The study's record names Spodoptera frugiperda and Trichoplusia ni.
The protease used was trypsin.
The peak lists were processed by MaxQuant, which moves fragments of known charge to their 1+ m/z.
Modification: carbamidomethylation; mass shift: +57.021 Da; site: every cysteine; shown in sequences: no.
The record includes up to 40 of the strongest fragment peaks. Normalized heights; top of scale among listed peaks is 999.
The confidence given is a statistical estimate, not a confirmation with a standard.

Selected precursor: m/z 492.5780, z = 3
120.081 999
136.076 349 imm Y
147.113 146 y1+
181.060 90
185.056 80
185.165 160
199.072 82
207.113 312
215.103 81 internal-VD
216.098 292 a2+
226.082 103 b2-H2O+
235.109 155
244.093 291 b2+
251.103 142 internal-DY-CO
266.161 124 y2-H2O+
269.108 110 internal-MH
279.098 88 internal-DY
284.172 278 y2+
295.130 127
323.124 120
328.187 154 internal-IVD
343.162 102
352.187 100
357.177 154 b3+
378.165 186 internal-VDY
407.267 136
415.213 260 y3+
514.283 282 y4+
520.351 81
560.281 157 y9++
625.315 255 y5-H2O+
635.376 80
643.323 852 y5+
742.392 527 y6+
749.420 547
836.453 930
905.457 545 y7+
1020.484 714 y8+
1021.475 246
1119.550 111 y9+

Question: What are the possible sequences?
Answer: NEIVDYVEVMHK - confident, 99%

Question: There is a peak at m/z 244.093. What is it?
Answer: m/z: 244.093 | Ion: b2+ | Description: the first 2 residues (NE), charge 1+